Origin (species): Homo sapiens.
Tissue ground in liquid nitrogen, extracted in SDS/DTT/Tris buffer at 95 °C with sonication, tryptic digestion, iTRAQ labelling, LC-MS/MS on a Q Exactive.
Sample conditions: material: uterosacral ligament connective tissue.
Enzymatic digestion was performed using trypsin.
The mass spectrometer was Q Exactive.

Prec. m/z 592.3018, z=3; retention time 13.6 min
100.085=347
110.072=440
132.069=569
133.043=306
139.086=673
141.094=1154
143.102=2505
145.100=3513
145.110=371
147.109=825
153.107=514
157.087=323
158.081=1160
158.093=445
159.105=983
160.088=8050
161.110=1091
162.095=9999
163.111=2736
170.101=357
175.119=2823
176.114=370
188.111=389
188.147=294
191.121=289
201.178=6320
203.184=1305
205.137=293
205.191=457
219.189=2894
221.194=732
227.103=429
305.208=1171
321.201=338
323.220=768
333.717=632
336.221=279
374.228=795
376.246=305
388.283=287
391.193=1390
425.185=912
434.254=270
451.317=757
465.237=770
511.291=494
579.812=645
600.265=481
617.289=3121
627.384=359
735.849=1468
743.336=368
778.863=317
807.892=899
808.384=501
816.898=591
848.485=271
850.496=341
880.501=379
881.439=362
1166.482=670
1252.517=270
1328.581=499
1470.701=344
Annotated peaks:
  133.04 immonium C(cam)
  158.09 y1-NH3
  175.12 y1
  391.19 y3
  579.81 b4++
  600.27 y5-NH3
  617.29 y5
Call: [iTRAQ8plex]-C[Carbamidomethyl]C[Carbamidomethyl]TK[iTRAQ8plex]PESER (prob. 0.90)
Mods: an iTRAQ 8-plex tag on the N-terminus, carbamidomethylation on C1, carbamidomethylation on C2 and an iTRAQ 8-plex tag on K4 | Molecular formula: C58[13C]14H123N21[15N]2O24S2 | Precursor mass error: -7.2 ppm | Share of listed intensity explained: 12% | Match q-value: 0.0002 | Source protein: Albumin (ALB, P02769) | Precursor neutral mass: 1773.884 Da